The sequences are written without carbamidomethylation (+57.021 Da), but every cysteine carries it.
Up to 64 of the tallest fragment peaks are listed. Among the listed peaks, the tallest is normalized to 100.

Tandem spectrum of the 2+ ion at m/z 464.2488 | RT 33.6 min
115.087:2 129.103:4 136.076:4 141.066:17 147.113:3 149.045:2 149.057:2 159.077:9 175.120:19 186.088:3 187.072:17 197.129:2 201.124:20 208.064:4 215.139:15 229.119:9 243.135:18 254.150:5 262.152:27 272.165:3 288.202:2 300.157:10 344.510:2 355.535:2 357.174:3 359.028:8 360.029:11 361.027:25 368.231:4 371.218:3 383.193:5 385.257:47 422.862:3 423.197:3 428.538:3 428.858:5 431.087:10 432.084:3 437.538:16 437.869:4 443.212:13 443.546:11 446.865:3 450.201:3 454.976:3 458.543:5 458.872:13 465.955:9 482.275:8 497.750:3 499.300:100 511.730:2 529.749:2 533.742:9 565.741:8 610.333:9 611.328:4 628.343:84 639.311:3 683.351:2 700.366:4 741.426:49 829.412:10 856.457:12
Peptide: AN[Deamidated]LENPIR [99%]
Calculated mass: 926.4821 Da
Precursor mass error: +1.0 ppm
Protein match: Pyruvate dehydrogenase protein X component, mitochondrial (PDHX, O00330)
Taxon: Homo sapiens
Fragment ions: 175.120 is y1+; 288.202 is y2+; 385.257 is y3+; 499.300 is y4+; 628.343 is y5+; 741.426 is y6+; 371.218 is y6++; 856.457 is y7+; 187.072 is b2+; 300.157 is b3+; 368.231 is y3-NH3+; 482.275 is y4-NH3+; 610.333 is y5-H2O+; 159.077 is a2+; 272.165 is a3+; 201.124 is int. N[Deamidated]L-CO; 215.139 is int. LE-CO; 229.119 is int. N[Deamidated]L; 243.135 is int. LE

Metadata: Source organism: Homo sapiens. The peptides result from digestion with trypsin. Precursors were fragmented using HCD.